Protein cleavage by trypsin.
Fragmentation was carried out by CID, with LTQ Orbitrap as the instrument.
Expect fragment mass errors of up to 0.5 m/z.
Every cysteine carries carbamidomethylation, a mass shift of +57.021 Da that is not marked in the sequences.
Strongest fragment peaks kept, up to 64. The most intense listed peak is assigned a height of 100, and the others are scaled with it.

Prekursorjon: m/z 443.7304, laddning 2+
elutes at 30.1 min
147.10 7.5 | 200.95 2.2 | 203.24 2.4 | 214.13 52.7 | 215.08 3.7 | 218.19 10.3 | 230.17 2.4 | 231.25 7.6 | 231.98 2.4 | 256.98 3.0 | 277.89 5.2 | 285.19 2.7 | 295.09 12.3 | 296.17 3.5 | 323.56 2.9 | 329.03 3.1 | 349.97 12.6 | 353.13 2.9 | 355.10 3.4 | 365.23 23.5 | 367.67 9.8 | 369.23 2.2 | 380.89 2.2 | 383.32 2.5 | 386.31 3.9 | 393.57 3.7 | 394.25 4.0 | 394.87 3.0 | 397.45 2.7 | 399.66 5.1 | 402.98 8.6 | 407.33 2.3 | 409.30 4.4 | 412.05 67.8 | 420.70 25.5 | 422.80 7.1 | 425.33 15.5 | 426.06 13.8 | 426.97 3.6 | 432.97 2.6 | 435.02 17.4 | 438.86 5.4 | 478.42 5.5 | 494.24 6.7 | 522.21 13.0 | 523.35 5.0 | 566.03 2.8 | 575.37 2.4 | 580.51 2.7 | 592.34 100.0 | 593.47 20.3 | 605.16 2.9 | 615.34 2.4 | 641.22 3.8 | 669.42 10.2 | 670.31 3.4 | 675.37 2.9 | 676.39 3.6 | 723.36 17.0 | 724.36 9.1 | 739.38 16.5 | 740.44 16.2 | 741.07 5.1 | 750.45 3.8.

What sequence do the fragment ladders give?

Since the precursor at m/z 443.7304 has charge 2+, its neutral mass is 885.446 Da.

y series (read from the C-terminus; start 19.018, water plus a proton):
y1 147.10: +128.08 = K/Q
y2 218.19: +71.09 = A
y3 365.23: +147.04 = F
y5 592.34: +227.11 = a gap that may be A + R, or K/Q + V, or L/I + N (this step gives no order)
y6 739.38: +147.04 = perhaps F, or M(+15.99)
Whole peptide (MH+) minus the last y ion: 147.07 = F

b fragments, read from the N-terminus, starting with one proton (1.007):
b2 295.09: +294.08 = a gap that may be F + F, or F + M(+15.99), or M + Y, or M(+15.99) + M(+15.99) (this step gives no order)
b3 409.30: +114.21 = N
b4 522.21: +112.91 = L/I
b5 669.42: +147.21 = F
End of the b ladder to MH+ - H2O: 199.02 = a gap that may be A + K/Q (this step gives no order)

Result: F(147.04 Da)NLFA(K/Q), incomplete where a mass is shown. L = Leu or Ile.

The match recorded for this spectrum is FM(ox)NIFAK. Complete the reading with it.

147.04 Da is M(ox), whose residues add up to 147.035.
Calculated mass 885.442 Da; observed 885.446 Da.

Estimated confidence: 99%
Peak annotations: 147.10 -> y1 | 218.19 -> y2 | 295.09 -> b2 | 365.23 -> y3 | 409.30 -> b3 | 435.02 -> p-H2O^2 | 494.24 -> a4 | 522.21 -> b4 | 523.35 -> b4+i | 575.37 -> y5-NH3 | 592.34 -> y5 | 593.47 -> y5+i | 669.42 -> b5 | 670.31 -> b5+i | 723.36 -> b6-NH3 | 724.36 -> b6-NH3+i | 739.38 -> y6